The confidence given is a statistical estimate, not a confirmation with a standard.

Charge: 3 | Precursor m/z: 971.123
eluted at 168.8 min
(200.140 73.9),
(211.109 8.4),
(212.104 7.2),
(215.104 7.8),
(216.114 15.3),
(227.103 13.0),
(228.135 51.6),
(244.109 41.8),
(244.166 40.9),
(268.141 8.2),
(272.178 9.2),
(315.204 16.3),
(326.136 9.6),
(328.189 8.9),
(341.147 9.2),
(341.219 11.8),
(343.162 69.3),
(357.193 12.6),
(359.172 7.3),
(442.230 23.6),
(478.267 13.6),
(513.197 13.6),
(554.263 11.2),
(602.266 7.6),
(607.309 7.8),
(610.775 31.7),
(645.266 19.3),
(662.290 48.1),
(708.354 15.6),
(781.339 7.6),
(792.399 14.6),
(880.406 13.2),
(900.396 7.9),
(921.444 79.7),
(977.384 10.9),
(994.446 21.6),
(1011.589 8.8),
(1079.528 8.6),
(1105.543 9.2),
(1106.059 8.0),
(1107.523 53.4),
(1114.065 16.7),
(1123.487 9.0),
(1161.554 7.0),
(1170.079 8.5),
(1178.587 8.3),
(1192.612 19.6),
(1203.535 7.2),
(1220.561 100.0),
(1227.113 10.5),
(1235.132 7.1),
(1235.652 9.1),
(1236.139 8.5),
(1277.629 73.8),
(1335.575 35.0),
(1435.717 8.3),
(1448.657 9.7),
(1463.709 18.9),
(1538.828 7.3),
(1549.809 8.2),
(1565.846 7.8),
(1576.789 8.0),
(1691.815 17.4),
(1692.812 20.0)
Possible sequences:
* [Gln->pyro-Glu]-QRPEQGLEWIGWIDPENGDTEYAPK (confident, 99%)
Modified residues: cyclisation to pyroglutamate on the N-terminus; Elemental formula: C131H187N33O43; Share of listed intensity explained: 54%; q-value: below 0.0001; Residues the ladder does not order: Q1-R2, P3-L7, I10-G11, G18-D19, P24-K25
Annotated peaks: 921.444 = b8 | 1277.629 = b11 | 1107.523 = b9 | 662.290 = b6-NH3 | 244.109 = internal GW | 244.166 = y2 | 1335.575 = y12 | 610.775 = y11(2+) | 994.446 = y9 | 1692.812 = b14+i | 1463.709 = b12 | 1691.815 = b14 | 315.204 = y3 | 708.354 = y6 | 216.114 = internal GW-CO | 792.399 = b7 | 478.267 = y4 | 513.197 = internal PENGD | 880.406 = y8 | 227.103 = internal PE | 357.193 = internal WIG | 554.263 = b9(2+) | 1448.657 = y13 | 341.147 = internal PEN | 1123.487 = y10 | 1079.528 = a9 | 1435.717 = a12 | 268.141 = b2 | 1576.789 = b13 | 607.309 = y5 | 602.266 = y11-NH3(2+)

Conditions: The sample was digested using trypsin. How were the spectra acquired? On Q Exactive HF, using HCD.